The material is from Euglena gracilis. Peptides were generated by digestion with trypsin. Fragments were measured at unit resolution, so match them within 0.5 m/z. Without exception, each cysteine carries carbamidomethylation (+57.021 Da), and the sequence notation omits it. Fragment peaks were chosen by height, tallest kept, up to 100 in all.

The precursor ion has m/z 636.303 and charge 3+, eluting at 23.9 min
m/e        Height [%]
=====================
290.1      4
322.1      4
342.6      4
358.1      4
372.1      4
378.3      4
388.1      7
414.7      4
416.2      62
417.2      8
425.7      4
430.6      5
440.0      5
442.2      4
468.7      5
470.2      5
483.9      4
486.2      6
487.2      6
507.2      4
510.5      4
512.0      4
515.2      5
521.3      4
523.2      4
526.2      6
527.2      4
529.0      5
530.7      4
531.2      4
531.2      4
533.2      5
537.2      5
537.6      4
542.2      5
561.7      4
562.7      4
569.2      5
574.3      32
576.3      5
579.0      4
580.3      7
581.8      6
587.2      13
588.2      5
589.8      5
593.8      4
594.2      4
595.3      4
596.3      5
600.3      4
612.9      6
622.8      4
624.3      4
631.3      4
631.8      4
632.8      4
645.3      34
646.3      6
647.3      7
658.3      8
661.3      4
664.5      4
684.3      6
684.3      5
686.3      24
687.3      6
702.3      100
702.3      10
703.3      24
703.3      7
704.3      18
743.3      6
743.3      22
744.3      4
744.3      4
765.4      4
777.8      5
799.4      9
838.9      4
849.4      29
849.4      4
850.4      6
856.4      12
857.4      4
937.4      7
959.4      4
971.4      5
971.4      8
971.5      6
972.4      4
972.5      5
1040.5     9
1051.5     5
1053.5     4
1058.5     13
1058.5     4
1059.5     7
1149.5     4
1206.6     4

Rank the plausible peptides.
YSHAQVGIDSFGASAPGDK (0.99)

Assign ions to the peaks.
b3: 388.1
y4: 416.2
y4 iso1: 417.2
y6: 574.3
b5: 587.2
b5 iso1: 588.2
y7: 645.3
y7 iso1: 646.3
y8-18: 684.3
b6: 686.3
b6 iso1: 687.3
y8: 702.3
b7: 743.3
b7 iso1: 744.3
y9: 849.4
b8: 856.4
b8 iso1: 857.4
b9: 971.4
b10-18: 1040.5
y11: 1051.5
b10: 1058.5

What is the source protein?
transketolase (A6YAZ5), residues 793 to 811 (not unique: other genes encoding it, 1).

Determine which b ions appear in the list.
b3, b5, b6, b7, b8, b9 and b10.